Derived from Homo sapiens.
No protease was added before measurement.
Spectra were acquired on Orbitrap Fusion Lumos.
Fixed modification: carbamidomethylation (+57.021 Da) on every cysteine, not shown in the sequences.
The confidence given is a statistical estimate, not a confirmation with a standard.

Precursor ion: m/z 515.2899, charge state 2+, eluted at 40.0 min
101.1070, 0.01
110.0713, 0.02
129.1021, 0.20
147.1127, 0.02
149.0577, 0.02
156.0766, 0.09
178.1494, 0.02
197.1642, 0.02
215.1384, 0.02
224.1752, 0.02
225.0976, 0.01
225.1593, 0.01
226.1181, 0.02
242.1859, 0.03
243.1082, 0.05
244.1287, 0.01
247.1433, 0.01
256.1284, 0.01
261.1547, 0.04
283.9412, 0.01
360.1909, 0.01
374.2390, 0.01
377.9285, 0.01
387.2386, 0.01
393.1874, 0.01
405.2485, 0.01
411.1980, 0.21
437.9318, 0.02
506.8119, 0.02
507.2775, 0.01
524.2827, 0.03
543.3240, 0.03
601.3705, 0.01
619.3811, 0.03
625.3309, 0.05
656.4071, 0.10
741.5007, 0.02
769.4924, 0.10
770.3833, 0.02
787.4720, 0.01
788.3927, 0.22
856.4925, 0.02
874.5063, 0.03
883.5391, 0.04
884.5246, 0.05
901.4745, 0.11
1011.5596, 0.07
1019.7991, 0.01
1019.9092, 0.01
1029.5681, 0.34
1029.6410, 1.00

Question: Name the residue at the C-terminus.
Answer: H = histidine.

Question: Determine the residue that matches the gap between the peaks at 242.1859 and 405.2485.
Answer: Gap of 163.0626 observed, consistent with residue mass 163.0633 for tyrosine (Y).

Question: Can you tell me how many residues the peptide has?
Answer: Length: 9 residues.

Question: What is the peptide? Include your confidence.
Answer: KLYTLPASH, 0.99

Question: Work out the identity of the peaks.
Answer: a1 at 101.1070 | imm. H at 110.0713 | y1 at 156.0766 | b2-H2O at 224.1752 | y2-H2O at 225.0976 | b2-NH3 at 225.1593 | b2 at 242.1859 | y2 at 243.1082 | int PAS at 256.1284 | b3-H2O at 387.2386 | y4-H2O at 393.1874 | b3 at 405.2485 | y4 at 411.1980 | y5 at 524.2827 | b5-H2O at 601.3705 | b5 at 619.3811 | y6 at 625.3309 | y7-H2O at 770.3833 | b7 at 787.4720 | y7 at 788.3927 | b8-H2O at 856.4925 | b8 at 874.5063 | y8 at 901.4745 | prec at 1029.5681

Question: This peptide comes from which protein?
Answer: Tuberin (TSC2, P49815), residues 574 to 582.